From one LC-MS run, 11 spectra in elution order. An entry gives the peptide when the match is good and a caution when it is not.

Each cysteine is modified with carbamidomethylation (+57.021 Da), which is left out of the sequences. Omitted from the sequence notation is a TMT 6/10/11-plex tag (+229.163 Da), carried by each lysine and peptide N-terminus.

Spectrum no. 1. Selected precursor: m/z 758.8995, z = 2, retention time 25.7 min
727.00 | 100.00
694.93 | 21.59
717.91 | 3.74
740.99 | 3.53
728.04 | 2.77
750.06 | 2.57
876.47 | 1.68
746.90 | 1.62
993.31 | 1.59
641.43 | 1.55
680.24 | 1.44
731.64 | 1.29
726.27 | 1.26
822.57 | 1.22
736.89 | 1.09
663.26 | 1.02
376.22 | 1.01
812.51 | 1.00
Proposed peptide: YM[Oxidation]TPM[Oxidation]QQK
Probability correct: 90%
Share of listed intensity explained: 2%
From protein: Protein polybromo-1 (PBRM1, Q86U86)
Fragment assignments: {"376.22": "y1", "750.06": "precursor-H2O^2"}

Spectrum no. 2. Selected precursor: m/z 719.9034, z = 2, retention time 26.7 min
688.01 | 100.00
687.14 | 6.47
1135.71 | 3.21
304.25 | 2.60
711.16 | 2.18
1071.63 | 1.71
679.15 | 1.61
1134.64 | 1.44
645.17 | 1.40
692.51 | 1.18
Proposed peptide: EM[Oxidation]QLTSQK
Probability correct: 60%
Fragment assignments: {"711.16": "precursor-H2O^2"}

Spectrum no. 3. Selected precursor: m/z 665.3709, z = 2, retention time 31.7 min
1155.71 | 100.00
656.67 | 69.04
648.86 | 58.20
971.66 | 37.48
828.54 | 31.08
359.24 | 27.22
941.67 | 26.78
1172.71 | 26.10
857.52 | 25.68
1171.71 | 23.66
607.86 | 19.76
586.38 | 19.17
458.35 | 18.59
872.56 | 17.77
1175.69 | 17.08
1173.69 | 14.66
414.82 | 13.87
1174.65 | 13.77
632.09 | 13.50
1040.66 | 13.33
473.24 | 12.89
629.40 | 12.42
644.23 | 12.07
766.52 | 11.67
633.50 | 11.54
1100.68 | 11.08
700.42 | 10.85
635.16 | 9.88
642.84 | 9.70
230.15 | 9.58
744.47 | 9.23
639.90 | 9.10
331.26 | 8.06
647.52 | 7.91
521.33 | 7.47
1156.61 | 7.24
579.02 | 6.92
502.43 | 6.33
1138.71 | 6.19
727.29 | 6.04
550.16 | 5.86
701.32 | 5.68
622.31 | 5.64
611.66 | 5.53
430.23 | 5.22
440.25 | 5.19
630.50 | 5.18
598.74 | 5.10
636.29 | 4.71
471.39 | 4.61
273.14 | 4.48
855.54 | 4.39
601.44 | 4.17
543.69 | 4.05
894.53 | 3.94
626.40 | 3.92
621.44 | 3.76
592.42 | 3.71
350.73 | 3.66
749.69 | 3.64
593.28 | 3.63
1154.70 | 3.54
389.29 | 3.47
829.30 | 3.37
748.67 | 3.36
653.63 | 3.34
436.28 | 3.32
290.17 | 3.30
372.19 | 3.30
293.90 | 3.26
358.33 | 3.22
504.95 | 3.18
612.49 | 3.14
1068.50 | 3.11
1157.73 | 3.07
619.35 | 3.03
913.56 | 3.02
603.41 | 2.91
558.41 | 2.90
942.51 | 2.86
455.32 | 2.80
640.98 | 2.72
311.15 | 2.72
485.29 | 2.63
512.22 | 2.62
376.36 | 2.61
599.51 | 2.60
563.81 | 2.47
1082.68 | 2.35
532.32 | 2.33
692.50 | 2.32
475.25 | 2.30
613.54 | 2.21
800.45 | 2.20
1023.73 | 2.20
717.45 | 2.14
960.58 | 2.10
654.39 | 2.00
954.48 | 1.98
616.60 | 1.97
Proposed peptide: EVQNQLVDR
Probability correct: 99%
Share of listed intensity explained: 45%
From protein: Protein CIP2A (CIP2A, Q8TCG1)
Fragment assignments: {"290.17": "y2", "389.29": "y3", "502.43": "y4", "744.47": "y6", "872.56": "y7", "971.66": "y8", "359.24": "b1", "458.35": "b2", "586.38": "b3", "700.42": "b4", "828.54": "b5", "941.67": "b6", "1040.66": "b7", "1155.71": "b8", "855.54": "y7-NH3", "954.48": "y8-NH3", "440.25": "b2-H2O", "1023.73": "b7-NH3", "1138.71": "b8-NH3", "331.26": "a1", "558.41": "a3", "913.56": "a6", "656.67": "precursor-H2O^2", "701.32": "b4 13C", "942.51": "b6 13C", "1156.61": "b8 13C"}

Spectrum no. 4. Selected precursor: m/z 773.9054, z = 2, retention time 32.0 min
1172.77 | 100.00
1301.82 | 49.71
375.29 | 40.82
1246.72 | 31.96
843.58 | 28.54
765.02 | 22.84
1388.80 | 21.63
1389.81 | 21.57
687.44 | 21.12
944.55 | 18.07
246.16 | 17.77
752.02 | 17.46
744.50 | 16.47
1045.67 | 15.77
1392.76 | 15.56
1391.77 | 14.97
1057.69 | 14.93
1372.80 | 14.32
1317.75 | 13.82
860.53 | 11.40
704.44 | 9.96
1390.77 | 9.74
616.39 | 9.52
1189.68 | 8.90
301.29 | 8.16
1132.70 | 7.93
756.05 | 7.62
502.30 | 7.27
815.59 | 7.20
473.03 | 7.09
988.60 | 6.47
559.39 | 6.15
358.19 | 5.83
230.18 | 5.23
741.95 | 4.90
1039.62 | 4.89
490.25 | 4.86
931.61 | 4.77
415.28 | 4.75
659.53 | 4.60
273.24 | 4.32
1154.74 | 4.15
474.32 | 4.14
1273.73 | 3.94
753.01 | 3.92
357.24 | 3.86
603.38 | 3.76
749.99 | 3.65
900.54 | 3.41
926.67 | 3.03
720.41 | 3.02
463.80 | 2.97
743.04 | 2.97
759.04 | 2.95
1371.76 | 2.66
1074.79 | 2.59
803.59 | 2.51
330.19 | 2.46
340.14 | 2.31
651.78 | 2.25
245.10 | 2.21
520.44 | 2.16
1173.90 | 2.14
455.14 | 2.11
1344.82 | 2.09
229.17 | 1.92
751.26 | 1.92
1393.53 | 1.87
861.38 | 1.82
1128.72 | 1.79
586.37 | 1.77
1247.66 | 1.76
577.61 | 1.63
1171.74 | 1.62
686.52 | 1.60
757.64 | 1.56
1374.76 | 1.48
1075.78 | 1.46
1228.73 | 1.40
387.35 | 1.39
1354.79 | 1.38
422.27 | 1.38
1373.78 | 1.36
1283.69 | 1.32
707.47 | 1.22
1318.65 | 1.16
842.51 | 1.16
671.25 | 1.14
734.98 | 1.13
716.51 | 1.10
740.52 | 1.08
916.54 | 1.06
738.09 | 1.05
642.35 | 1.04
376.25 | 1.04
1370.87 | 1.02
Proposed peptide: AGGSGGAGVTLDEAR
Probability correct: 99%
Share of listed intensity explained: 71%
From protein: ATPase family AAA domain-containing protein 2B (ATAD2B, Q9ULI0)
Fragment assignments: {"246.16": "y2", "375.29": "y3", "490.25": "y4", "603.38": "y5", "704.44": "y6", "803.59": "y7", "860.53": "y8", "931.61": "y9", "988.60": "y10", "1045.67": "y11", "1132.70": "y12", "1189.68": "y13", "1246.72": "y14", "301.29": "b1", "415.28": "b3", "502.30": "b4", "559.39": "b5", "616.39": "b6", "687.44": "b7", "744.50": "b8", "843.58": "b9", "944.55": "b10", "1057.69": "b11", "1172.77": "b12", "1301.82": "b13", "1372.80": "b14", "357.24": "y3-H2O", "926.67": "b10-H2O", "1039.62": "b11-H2O", "1154.74": "b12-H2O", "273.24": "a1", "474.32": "a4", "659.53": "a7", "815.59": "a9", "1273.73": "a13", "1344.82": "a14", "765.02": "precursor-H2O^2", "376.25": "y3 13C", "861.38": "y8 13C", "1173.90": "b12 13C", "1247.66": "y14 13C", "1373.78": "b14 13C"}

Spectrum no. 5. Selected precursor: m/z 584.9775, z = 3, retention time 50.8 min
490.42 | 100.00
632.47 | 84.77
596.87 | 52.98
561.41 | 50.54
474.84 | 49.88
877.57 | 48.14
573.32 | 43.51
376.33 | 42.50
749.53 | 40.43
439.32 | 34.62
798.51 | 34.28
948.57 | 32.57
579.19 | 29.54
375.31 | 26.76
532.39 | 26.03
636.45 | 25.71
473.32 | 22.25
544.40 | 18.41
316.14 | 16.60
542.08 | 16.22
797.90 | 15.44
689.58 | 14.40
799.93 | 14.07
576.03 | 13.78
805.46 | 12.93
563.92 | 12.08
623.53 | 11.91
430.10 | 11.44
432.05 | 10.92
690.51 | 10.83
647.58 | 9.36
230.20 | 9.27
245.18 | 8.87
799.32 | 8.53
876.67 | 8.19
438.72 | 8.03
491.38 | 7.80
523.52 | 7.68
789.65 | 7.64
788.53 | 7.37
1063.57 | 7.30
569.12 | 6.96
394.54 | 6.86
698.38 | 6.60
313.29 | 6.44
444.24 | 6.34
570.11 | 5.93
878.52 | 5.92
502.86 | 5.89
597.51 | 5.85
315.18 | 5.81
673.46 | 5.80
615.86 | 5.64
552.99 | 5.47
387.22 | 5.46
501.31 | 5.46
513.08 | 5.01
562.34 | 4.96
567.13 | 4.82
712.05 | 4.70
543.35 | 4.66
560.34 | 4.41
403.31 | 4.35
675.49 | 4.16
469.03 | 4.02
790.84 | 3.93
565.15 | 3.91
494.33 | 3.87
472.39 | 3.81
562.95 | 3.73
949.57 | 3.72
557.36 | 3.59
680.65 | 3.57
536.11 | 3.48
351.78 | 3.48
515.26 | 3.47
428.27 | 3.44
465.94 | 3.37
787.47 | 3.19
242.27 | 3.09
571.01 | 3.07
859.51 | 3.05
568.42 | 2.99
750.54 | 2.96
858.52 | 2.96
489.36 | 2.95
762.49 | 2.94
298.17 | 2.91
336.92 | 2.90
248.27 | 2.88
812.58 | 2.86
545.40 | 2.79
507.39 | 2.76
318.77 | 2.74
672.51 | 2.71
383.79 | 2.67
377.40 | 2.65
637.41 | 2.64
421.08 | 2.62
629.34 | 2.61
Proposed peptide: NEYLQADEANK
Probability correct: 99%
Share of listed intensity explained: 62%
From protein: E3 ubiquitin-protein ligase RNF14 (RNF14, Q9UBS8)
Fragment assignments: {"376.33": "y1", "490.42": "y2", "561.41": "y3", "690.51": "y4", "805.46": "y5", "403.31": "y5^2", "876.67": "y6", "438.72": "y6^2", "502.86": "y7^2", "473.32": "b2", "636.45": "b3", "749.53": "b4", "375.31": "b4^2", "877.57": "b5", "948.57": "b6", "474.84": "b6^2", "1063.57": "b7", "532.39": "b7^2", "596.87": "b8^2", "632.47": "b9^2", "689.58": "b10^2", "472.39": "y2-H2O", "544.40": "y3-NH3", "673.46": "y4-NH3", "623.53": "b9-H2O^2", "579.19": "precursor-H2O^3", "377.40": "y1 13C", "491.38": "y2 13C", "545.40": "y3-NH3 13C", "562.34": "y3 13C", "637.41": "b3 13C", "750.54": "b4 13C", "878.52": "b5 13C", "949.57": "b6 13C"}

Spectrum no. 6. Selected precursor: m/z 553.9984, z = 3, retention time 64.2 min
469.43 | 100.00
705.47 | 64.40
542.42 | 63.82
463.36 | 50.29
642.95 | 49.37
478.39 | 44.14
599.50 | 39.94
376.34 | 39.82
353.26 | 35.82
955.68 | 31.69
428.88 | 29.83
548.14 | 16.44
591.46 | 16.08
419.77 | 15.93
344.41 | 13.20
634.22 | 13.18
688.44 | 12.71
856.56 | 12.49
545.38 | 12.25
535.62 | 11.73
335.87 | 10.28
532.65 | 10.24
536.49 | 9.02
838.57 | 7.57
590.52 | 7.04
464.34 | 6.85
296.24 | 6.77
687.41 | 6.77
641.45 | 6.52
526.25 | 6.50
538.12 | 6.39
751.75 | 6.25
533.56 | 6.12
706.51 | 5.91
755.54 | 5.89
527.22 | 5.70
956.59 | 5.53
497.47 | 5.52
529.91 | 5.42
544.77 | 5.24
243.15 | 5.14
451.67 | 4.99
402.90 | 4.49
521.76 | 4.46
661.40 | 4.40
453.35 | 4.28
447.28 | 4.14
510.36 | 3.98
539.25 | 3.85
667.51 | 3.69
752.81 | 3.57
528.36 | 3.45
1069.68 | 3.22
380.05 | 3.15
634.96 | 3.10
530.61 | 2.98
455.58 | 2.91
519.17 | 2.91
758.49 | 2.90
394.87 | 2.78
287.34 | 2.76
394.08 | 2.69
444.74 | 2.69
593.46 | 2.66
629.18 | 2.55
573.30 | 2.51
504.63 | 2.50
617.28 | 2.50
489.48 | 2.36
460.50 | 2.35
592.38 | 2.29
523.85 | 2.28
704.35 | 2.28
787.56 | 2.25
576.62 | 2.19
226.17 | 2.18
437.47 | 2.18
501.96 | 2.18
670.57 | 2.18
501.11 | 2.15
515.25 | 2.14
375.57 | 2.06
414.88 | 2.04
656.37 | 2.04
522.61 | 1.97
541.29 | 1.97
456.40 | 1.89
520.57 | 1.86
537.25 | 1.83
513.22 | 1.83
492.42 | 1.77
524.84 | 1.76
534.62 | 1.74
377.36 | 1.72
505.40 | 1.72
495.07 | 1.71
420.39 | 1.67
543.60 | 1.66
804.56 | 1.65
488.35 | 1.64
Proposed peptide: VQALNTVNQSK
Probability correct: 99%
Share of listed intensity explained: 65%
From protein: SH3 and PX domain-containing protein 2A (SH3PXD2A, Q5TCZ1)
Fragment assignments: {"376.34": "y1", "463.36": "y2", "591.46": "y3", "705.47": "y4", "353.26": "y4^2", "804.56": "y5", "402.90": "y5^2", "453.35": "y6^2", "641.45": "b4", "755.54": "b5", "856.56": "b6", "428.88": "b6^2", "955.68": "b7", "478.39": "b7^2", "1069.68": "b8", "535.62": "b8^2", "599.50": "b9^2", "642.95": "b10^2", "687.41": "y4-H2O", "688.44": "y4-NH3", "838.57": "b6-H2O", "419.77": "b6-H2O^2", "469.43": "b7-H2O^2", "548.14": "precursor-H2O^3", "377.36": "y1 13C", "464.34": "y2 13C", "592.38": "y3 13C", "706.51": "y4 13C", "956.59": "b7 13C"}

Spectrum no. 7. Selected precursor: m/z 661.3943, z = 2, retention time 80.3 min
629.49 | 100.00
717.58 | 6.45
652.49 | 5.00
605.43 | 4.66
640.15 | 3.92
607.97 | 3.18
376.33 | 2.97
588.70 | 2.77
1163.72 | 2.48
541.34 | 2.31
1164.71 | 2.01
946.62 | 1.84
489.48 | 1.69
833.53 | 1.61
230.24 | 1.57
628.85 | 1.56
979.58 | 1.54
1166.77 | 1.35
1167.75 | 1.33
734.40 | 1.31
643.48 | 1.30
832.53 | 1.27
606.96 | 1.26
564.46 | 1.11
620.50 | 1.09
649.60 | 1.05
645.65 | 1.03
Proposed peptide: LM[Oxidation]DEVIK
Probability correct: 90%
Share of listed intensity explained: 17%
From protein: Exosome complex component RRP43 (EXOSC8, Q96B26)
Fragment assignments: {"376.33": "y1", "489.48": "y2", "588.70": "y3", "717.58": "y4", "605.43": "b3", "833.53": "b5", "946.62": "b6", "652.49": "precursor-H2O^2"}

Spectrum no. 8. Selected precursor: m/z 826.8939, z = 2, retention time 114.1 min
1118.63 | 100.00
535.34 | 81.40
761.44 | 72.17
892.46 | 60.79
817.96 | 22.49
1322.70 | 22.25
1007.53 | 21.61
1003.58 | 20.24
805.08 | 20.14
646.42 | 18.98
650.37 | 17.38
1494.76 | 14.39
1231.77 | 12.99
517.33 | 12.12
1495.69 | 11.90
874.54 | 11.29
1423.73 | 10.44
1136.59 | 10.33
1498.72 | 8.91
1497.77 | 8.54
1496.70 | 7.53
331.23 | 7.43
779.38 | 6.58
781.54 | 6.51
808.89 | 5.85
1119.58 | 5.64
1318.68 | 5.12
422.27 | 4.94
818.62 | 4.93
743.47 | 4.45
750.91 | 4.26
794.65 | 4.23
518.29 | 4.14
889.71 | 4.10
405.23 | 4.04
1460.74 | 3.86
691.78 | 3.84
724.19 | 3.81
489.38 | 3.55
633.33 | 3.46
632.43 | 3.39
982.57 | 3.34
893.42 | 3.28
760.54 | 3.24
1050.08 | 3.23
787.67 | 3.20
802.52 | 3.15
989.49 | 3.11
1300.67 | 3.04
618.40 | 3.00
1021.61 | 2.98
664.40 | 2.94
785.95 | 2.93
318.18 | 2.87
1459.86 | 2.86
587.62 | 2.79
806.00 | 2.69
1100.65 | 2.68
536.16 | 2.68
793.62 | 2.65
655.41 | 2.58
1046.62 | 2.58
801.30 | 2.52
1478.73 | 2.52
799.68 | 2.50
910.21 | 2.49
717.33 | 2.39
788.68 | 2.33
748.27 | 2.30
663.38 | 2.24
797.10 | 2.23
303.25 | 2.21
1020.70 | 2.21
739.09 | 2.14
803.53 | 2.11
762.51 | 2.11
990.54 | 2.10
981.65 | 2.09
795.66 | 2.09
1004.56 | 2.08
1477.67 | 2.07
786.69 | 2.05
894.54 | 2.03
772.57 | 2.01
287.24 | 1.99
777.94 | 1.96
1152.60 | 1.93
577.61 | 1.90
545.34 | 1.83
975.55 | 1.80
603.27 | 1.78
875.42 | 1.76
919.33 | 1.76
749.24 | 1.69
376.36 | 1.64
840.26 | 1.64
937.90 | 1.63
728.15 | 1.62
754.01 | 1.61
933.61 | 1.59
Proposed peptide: TWEDIEDISCR
Probability correct: 99%
Share of listed intensity explained: 70%
From protein: Histone-lysine N-methyltransferase SETDB1 (SETDB1, Q15047)
Fragment assignments: {"422.27": "y3", "535.34": "y4", "650.37": "y5", "779.38": "y6", "892.46": "y7", "1007.53": "y8", "1136.59": "y9", "1322.70": "y10", "331.23": "b1", "517.33": "b2", "646.42": "b3", "761.44": "b4", "874.54": "b5", "1003.58": "b6", "1118.63": "b7", "1231.77": "b8", "1318.68": "b9", "1478.73": "b10", "318.18": "y2-NH3", "405.23": "y3-NH3", "632.43": "y5-H2O", "633.33": "y5-NH3", "989.49": "y8-H2O", "743.47": "b4-H2O", "1100.65": "b7-H2O", "1300.67": "b9-H2O", "1460.74": "b10-H2O", "303.25": "a1", "489.38": "a2", "618.40": "a3", "817.96": "precursor-H2O^2", "536.16": "y4 13C", "762.51": "b4 13C", "893.42": "y7 13C", "1004.56": "b6 13C"}

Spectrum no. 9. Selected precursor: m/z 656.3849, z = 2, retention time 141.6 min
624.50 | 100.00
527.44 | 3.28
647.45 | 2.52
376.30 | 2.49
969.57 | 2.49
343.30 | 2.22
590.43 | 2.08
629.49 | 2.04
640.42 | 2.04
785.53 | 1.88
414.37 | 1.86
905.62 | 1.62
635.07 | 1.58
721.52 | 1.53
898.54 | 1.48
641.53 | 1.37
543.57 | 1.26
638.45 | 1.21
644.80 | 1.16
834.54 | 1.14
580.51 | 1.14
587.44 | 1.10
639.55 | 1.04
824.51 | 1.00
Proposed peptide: LAIM[Oxidation]MMK
Probability correct: 65%
Runners-up: LAIMM[Oxidation]MK (prob. 15%); LAIMMM[Oxidation]K (prob. 10%)
From protein: Pescadillo homolog (PES1, O00541)
Fragment assignments (best match): {"376.30": "y1", "638.45": "y3", "969.57": "y6", "343.30": "b1", "527.44": "b3", "647.45": "precursor-H2O^2"}

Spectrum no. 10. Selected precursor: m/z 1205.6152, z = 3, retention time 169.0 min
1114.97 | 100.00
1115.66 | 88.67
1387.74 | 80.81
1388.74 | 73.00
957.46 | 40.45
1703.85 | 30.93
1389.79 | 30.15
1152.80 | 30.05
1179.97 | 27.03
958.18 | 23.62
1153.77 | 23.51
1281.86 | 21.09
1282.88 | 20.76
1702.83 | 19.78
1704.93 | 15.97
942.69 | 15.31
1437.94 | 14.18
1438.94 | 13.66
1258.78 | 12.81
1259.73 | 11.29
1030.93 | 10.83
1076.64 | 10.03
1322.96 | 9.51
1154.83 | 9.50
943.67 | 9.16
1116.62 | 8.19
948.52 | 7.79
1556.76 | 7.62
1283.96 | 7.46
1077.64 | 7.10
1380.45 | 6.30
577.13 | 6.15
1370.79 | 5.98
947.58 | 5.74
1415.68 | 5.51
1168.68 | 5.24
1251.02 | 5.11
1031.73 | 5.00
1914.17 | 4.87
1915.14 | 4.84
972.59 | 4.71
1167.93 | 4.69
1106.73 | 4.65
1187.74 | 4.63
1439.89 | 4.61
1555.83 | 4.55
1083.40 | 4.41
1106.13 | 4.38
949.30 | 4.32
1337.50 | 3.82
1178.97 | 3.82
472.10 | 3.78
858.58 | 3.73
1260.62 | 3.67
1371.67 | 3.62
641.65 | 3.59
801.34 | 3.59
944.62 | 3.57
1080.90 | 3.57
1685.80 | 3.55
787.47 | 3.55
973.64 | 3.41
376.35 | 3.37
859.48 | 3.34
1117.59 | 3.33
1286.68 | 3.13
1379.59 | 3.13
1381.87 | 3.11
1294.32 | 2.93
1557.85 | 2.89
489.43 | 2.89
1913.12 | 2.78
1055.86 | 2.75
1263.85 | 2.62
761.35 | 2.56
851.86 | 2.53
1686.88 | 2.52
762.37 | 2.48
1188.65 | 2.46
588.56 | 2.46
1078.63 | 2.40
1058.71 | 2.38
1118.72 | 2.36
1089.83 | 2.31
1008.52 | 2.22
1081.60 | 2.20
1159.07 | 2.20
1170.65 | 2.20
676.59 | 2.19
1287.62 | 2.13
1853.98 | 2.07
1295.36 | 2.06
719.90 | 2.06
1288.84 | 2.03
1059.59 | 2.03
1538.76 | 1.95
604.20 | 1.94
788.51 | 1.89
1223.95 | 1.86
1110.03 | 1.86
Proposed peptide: EEEGLANGSAAEPAM[Oxidation]PNTYGVEPLPQEVLK
Probability correct: 99%
Share of listed intensity explained: 54%
From protein: DNA replication licensing factor MCM2 (MCM2, P49736)
Fragment assignments: {"376.35": "y1", "489.43": "y2", "588.56": "y3", "942.69": "y6", "1055.86": "y7", "1152.80": "y8", "1281.86": "y9", "1437.94": "y11", "1913.12": "y15", "1030.93": "y16^2", "1114.97": "y18^2", "787.47": "b5", "858.58": "b6", "972.59": "b7", "1187.74": "b10", "1258.78": "b11", "1387.74": "b12", "1555.83": "b14", "1702.83": "b15", "1263.85": "y9-H2O", "1538.76": "b14-NH3", "1685.80": "b15-NH3", "957.46": "b17^2 or y15^2", "788.51": "b5 13C", "943.67": "y6 13C", "973.64": "b7 13C", "1153.77": "y8 13C", "1188.65": "b10 13C", "1259.73": "b11 13C", "1282.88": "y9 13C", "1388.74": "b12 13C", "1438.94": "y11 13C", "1686.88": "b15-NH3 13C"}

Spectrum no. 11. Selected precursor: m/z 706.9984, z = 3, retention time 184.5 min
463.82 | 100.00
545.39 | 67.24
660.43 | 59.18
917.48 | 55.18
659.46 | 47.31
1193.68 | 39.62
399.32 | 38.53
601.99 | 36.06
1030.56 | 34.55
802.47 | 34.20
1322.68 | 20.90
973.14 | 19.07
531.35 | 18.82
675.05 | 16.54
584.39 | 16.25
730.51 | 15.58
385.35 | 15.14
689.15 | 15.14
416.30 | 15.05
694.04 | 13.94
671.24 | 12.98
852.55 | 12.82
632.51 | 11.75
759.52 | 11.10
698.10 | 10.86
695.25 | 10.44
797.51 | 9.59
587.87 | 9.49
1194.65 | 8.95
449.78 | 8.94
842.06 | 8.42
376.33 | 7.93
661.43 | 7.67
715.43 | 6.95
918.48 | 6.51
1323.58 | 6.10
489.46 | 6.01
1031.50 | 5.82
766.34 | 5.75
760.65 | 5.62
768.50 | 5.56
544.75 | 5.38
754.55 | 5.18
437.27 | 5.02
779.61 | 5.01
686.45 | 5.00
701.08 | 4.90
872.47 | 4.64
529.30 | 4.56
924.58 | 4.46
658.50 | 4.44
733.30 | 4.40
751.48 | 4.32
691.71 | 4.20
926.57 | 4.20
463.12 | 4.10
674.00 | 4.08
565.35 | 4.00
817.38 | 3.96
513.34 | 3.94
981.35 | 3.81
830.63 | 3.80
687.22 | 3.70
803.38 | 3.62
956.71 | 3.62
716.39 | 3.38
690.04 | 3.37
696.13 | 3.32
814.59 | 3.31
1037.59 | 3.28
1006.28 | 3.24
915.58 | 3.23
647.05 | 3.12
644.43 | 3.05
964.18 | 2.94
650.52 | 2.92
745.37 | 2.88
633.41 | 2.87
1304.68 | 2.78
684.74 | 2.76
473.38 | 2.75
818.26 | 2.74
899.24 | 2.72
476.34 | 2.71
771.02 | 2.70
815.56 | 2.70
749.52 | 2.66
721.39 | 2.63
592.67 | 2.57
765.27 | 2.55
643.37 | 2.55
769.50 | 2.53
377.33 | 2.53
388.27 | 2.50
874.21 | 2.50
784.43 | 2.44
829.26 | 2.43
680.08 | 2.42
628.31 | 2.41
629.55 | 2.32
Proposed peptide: GEPFHEYLDSMFFDR
Probability correct: 99%
Share of listed intensity explained: 70%
From protein: G protein-coupled receptor kinase 5 (GRK5, P34947)
Fragment assignments: {"437.27": "y3", "584.39": "y4", "715.43": "y5", "802.47": "y6", "917.48": "y7", "1030.56": "y8", "1193.68": "y9", "1322.68": "y10", "730.51": "y11^2", "852.55": "y13^2", "416.30": "b2", "513.34": "b3", "660.43": "b4", "797.51": "b5", "399.32": "b5^2", "926.57": "b6", "463.82": "b6^2", "545.39": "b7^2", "601.99": "b8^2", "659.46": "b9^2", "768.50": "b11^2", "842.06": "b12^2", "915.58": "b13^2", "973.14": "b14^2", "784.43": "y6-H2O", "694.04": "b10-H2O^2", "759.52": "b11-H2O^2", "632.51": "a4", "661.43": "b4 13C", "716.39": "y5 13C", "803.38": "y6 13C", "918.48": "y7 13C", "1031.50": "y8 13C", "1194.65": "y9 13C", "1323.58": "y10 13C"}

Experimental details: Source organism: Homo sapiens. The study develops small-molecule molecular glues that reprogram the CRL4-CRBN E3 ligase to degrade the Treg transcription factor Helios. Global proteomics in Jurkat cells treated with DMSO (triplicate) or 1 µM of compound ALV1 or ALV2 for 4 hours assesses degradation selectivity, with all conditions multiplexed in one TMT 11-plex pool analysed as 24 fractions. Sample details: run type: fraction series; strain: Jurkat; material: cells; health: T-cell acute lymphoblastic leukemia cell line; time: 4 hours; tmt channels: vehicle (DMSO) x3, ALV1 1 µM, ALV2 1 µM; fraction: 20. Digestion protease: trypsin. Mass spectrometer: Orbitrap Fusion Lumos. Fragmentation method: CID. Fragments were measured at unit resolution, so match them within 0.5 m/z.